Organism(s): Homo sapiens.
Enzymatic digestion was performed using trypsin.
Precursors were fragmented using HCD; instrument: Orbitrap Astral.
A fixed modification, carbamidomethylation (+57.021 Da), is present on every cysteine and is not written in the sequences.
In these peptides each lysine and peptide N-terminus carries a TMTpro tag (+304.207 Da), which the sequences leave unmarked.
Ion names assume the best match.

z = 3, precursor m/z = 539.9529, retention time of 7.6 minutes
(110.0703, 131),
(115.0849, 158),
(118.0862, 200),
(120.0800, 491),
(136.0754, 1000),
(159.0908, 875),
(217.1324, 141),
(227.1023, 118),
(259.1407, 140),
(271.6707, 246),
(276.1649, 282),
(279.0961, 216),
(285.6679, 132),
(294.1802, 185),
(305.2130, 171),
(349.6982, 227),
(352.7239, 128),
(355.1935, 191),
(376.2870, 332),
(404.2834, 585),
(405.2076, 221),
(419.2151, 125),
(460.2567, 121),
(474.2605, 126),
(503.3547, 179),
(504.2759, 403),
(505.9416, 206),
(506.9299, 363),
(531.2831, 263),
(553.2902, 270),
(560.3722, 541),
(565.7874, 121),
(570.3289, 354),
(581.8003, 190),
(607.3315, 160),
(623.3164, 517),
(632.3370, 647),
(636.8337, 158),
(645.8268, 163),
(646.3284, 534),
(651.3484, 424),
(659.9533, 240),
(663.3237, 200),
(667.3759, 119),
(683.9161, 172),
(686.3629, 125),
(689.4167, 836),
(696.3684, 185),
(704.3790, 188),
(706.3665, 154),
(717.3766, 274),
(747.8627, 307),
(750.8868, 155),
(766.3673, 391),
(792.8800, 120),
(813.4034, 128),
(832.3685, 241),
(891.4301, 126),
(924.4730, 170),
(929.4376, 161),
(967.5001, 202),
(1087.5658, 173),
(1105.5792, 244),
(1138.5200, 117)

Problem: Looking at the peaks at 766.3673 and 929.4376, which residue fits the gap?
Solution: Here the gap is 163.0703, a match for tyrosine (Y) with its residue mass of 163.0633.

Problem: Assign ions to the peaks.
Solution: 276.1649 y2 +TR | 405.2076 y3 +E | 504.2759 y4 +V | 651.3484 y5 +F | 766.3673 y6 +D | 929.4376 y7 +Y | 404.2834 b1 +V | 503.3547 b2 +V | 560.3722 b3 +G | 689.4167 b4 +E | 967.5001 b6 +YD | 259.1407 y2-NH3 | 376.2870 a1 | 120.0800 Imm-F | 136.0754 Imm-Y | 305.2130 tag ion

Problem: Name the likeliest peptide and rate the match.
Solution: VVGEYDFVETR
Estimated probability: 0.99